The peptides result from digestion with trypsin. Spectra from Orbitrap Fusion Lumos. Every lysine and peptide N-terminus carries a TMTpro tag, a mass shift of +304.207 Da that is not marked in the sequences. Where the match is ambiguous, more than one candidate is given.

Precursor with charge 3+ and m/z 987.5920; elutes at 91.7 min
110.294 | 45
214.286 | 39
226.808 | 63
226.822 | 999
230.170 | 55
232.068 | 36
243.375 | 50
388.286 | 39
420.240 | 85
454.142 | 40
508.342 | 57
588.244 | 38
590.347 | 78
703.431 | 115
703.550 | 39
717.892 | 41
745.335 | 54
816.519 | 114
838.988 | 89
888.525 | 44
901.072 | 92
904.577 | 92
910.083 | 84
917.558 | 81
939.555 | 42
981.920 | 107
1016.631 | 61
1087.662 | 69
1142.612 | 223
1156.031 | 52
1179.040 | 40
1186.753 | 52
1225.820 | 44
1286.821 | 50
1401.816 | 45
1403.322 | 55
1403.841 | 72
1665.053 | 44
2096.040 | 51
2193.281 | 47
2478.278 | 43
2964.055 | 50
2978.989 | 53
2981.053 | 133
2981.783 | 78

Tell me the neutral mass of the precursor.
It comes to 2959.754 Da, via (m/z − 1.00728) × 3.

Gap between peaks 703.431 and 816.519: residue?
A residue mass of 113.084, that of leucine or isoleucine (L/I), matches the observed gap of 113.088.

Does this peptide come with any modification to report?
No reportable modification.

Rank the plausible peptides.
DLGILTVAVVTKPFNFEGK (0.99)

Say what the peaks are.
508.342 -> y2, 1142.612 -> y7, 420.240 -> b1, 590.347 -> b3, 703.431 -> b4, 816.519 -> b5, 917.558 -> b6, 1016.631 -> b7, 1087.662 -> b8, 1186.753 -> b9, 910.083 -> b12(2+), 901.072 -> b12-18(2+), 981.920 -> prec-17(3+)

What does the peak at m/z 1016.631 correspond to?
m/z: 1016.631 | Ion: b7 | Description: the first 7 residues (DLGILTV), charge 1+

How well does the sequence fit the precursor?
Compared with the calculated m/z (987.5929), the error amounts to -0.9 ppm.